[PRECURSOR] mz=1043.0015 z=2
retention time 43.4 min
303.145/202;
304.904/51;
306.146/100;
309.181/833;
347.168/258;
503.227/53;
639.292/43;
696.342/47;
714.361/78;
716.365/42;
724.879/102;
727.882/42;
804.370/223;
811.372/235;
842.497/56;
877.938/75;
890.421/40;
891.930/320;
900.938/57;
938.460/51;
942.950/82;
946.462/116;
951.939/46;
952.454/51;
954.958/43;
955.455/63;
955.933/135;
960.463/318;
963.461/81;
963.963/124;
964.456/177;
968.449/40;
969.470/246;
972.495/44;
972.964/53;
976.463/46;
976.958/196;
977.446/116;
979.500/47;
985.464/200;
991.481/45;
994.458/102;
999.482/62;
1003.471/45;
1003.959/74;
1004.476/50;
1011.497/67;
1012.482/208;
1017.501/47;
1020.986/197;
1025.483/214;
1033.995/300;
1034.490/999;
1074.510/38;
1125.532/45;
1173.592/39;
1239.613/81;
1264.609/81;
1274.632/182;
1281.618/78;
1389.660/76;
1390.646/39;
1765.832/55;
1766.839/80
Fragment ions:
| m/z | ion |
|---|---|
| 303.15 | y2 |
| 503.23 | y4 |
| 804.37 | y7 |
| 960.46 | y8 |
| 1074.51 | y9 |
| 1173.59 | y10 |
| 1274.63 | y11 |
| 1389.66 | y12 |
| 890.42 | y15++ |
| 306.15 | b3 |
| 696.34 | b6 |
| 811.37 | b7 |
| 1011.50 | b9 |
| 1125.53 | b10 |
| 1281.62 | b11 |
| 891.93 | b16++ |
| 963.46 | y16-NH3++ |
| 994.46 | b9-NH3 |
| 1264.61 | b11-NH3 |
| 1765.83 | b16-NH3 |
| 951.94 | b17-NH3++ |
| 1034.00 | parent-H2O++ |
| 1034.49 | parent-NH3++ |
| 639.29 | int PGFAEH |
| 963.96 | y16-NH3++ M+1 |
| 964.46 | y16-NH3++ M+2 |
| 1766.84 | b16-NH3 M+1 |
Best match: AAYFSRDTVNRPGFAEHF
Match confidence: 99%
Share of listed intensity explained: 50%
Cleavages seen: 9 of 17
Taxon: Hermetia illucens
Precursor neutral mass: 2083.988 Da

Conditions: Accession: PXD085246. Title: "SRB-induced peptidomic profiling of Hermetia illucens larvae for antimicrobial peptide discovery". The material is from Hermetia illucens. The study looks for antimicrobial peptides that black soldier fly larvae make when challenged with the sulfate-reducing bacterium Desulfovibrio vulgaris. Fifth-instar larvae injected with D. vulgaris were compared with untreated control larvae by peptidomics, and upregulated peptides were screened as antimicrobial candidates. Experimental condition: material: whole larvae; time: fifth-instar larvae, 24 h after challenge; treatment: untreated control; extract: 8 M urea lysate, ultrafiltration filtrate (peptides). The peptides went into the measurement without being digested by a protease. Acquisition: HCD on Q Exactive HF-X.